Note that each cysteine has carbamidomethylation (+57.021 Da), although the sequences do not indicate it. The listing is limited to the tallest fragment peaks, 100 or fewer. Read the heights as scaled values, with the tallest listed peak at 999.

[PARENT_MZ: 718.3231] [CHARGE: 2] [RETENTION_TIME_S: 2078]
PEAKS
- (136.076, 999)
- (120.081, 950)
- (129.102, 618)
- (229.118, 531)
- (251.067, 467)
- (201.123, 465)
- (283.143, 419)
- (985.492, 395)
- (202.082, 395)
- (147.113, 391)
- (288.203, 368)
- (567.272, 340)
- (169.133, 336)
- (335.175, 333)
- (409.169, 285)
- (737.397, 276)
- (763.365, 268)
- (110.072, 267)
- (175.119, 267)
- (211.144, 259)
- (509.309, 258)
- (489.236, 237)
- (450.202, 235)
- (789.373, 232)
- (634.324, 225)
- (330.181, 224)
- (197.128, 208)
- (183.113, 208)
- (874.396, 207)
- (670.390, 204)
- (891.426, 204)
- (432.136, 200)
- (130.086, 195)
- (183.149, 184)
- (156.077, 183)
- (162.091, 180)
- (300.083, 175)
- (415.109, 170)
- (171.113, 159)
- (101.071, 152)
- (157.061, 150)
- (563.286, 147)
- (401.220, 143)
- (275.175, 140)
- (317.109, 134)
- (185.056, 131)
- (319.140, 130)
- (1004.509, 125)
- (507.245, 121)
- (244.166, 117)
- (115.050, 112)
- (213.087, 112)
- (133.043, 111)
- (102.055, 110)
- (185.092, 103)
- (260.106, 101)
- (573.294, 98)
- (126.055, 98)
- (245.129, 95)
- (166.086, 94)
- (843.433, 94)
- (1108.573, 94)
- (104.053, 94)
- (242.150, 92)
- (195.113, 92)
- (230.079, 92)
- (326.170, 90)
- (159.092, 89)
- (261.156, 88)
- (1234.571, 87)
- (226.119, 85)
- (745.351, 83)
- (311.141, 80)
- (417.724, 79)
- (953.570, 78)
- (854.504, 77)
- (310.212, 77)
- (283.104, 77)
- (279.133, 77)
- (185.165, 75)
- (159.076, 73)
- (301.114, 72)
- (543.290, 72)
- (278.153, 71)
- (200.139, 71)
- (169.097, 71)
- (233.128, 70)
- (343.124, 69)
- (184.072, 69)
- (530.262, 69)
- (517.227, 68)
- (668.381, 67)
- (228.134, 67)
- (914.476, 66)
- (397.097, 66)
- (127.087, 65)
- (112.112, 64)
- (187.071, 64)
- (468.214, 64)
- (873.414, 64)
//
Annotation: 101.071 (imm Q); 102.055 (imm E); 104.053 (imm M); 129.102 (y1-H2O); 130.086 (y1-NH3); 147.113 (y1); 184.072 (b2-H2O); 185.056 (b2-NH3); 202.082 (b2); 278.153 (y2); 300.083 (b3-NH3); 317.109 (b3); 335.175 (y3); 415.109 (b4-NH3); 432.136 (b4); 745.351 (y7-H2O); 763.365 (y7); 873.414 (y8-H2O); 874.396 (y8-NH3); 891.426 (y8); 1004.509 (y9); 1234.571 (y11)
ID: SNDDLQDALEGMK, confident
Precursor mass error: +1.4 ppm
Intensity explained: 24%
Cleavages seen: 8 of 12
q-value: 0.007
Residues the ladder does not order: S1-N2, D7-E10

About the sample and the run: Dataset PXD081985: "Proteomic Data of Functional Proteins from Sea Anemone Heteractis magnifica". Sample details: organism: Heteractis magnifica; material: tentacle tissue. Proteins were subjected to digestion with trypsin. The mass spectrometer used was Q Exactive, with HCD as the fragmentation method.